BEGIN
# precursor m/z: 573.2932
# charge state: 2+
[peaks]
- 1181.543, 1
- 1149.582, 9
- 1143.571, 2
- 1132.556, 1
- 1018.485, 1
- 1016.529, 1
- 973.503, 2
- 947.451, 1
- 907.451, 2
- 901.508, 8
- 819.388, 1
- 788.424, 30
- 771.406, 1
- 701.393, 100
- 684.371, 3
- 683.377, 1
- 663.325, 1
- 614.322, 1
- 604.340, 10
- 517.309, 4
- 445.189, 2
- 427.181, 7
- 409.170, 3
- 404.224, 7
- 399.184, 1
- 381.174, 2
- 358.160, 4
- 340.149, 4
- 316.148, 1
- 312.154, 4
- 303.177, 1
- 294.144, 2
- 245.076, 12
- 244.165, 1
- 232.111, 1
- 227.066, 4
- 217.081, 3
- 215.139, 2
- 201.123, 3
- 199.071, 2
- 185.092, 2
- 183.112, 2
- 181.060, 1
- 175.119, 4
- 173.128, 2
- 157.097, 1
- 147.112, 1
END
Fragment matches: {"y1": 175.12, "y2": 303.18, "y3": 404.22, "y4": 517.31, "y5": 604.34, "y6": 701.39, "y7": 788.42, "y8": 901.51, "y9": 1016.53, "b2": 245.08, "b3": 358.16, "b4": 445.19, "y6-H2O": 683.38, "y6-NH3": 684.37, "b2-H2O": 227.07, "b3-H2O": 340.15, "b4-H2O": 427.18, "a2": 217.08, "internal SP-CO": 157.10, "internal LS-CO": 173.13, "internal LS-H2O": 183.11, "internal SP": 185.09, "internal LS": 201.12, "internal IT": 215.14, "internal DLS": 316.15}
ID: EDLSPSITQR
Match confidence: 99%
Formula: C47H80N14O19
Calculated mass: 1144.5724 Da
Mass error: -0.5 ppm
Explained intensity: 83%
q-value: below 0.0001
Measured neutral mass: 1144.572 Da

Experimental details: The sample under study is from Homo sapiens. Sample details: material: kidney glomeruli (laser-microdissected, FFPE biopsy); clinical group: membranous nephropathy. The peptides result from digestion with trypsin. Acquisition was done on Q Exactive.